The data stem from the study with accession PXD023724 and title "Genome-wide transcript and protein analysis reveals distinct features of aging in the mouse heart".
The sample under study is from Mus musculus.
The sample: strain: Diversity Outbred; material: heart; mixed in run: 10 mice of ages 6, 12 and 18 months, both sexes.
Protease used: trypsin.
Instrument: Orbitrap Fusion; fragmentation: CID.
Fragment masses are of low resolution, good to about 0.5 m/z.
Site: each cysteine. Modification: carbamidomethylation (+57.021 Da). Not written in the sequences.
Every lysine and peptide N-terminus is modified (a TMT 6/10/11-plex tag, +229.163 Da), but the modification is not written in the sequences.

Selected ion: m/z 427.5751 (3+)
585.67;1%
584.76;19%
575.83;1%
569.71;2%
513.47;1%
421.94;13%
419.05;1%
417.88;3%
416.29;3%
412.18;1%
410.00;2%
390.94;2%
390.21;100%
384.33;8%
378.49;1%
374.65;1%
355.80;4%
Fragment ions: 584.76 y6, 417.88 y8^2+, 390.21 b1, 421.94 prec-H2O^3+, 585.67 y6 13C
Ranked matches:
* CGHLAAPGLR (high)
Modified residues: only the fixed ones; Molecular formula: C52[13C]4H94N17[15N]O14S; Mass error: +1.0 ppm; Bonds covered: 3 of 9; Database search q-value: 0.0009; Order taken from the database: H3-L4, A5-R10